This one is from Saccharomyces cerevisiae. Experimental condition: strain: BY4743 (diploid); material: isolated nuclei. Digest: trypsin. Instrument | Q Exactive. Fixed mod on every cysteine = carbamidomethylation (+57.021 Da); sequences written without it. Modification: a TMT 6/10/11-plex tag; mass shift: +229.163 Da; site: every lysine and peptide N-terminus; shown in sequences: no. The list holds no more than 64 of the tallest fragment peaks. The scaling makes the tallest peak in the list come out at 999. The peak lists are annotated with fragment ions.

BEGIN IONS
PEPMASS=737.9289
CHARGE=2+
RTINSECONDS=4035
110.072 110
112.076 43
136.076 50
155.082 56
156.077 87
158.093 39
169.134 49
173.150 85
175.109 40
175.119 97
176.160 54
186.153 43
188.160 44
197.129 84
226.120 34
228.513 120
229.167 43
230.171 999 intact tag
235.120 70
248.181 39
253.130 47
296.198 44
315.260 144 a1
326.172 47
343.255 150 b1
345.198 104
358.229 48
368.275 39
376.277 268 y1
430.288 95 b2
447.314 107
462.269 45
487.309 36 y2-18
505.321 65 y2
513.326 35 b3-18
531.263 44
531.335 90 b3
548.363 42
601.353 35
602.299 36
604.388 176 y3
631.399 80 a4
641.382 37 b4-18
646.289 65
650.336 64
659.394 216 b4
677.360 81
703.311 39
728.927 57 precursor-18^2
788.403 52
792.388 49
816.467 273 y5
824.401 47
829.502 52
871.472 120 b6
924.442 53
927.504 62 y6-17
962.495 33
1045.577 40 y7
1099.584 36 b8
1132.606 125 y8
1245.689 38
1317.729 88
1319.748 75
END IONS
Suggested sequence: ISTQPDVEK
Confidence in the match: 99%
Mods: only the fixed ones
Elemental formula: C59[13C]8H113N13[15N]2O21
Mass error: -0.8 ppm
Cleavages seen: 7 of 8
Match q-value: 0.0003
Source protein: Uncharacterized protein YKR078W (YKR078W, P36158)
Precursor neutral mass: 1473.843 Da